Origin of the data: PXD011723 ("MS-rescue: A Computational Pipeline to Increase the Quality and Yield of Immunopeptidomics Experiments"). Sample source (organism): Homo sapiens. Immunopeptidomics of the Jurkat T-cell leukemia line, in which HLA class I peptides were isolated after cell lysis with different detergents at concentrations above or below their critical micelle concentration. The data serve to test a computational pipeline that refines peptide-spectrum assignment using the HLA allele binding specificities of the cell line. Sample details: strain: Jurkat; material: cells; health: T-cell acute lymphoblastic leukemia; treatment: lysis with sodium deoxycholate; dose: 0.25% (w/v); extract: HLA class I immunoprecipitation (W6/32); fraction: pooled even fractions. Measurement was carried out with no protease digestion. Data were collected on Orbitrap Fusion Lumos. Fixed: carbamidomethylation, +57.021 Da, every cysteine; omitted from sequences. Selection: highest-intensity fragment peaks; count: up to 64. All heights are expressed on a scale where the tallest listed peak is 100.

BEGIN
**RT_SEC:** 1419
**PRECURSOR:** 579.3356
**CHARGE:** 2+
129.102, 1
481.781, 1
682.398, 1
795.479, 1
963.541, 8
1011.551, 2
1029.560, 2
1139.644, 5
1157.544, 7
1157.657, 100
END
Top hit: RSNPKVLSEK
ID confidence: 0.90
Runners-up: none close
Modified residues: none; Cleavages seen: 3 of 9; From protein: rRNA-processing protein UTP23 homolog (UTP23, Q9BRU9); Protein positions: 234-243; Organism: Homo sapiens; Measured neutral mass: 1156.657 Da; Stretches of unproven order: R1-V6, S8-E9
Ions assigned: y1-H2O at 129.102; b6 at 682.398; b7 at 795.479; b9 at 1011.551; precursor at 1157.657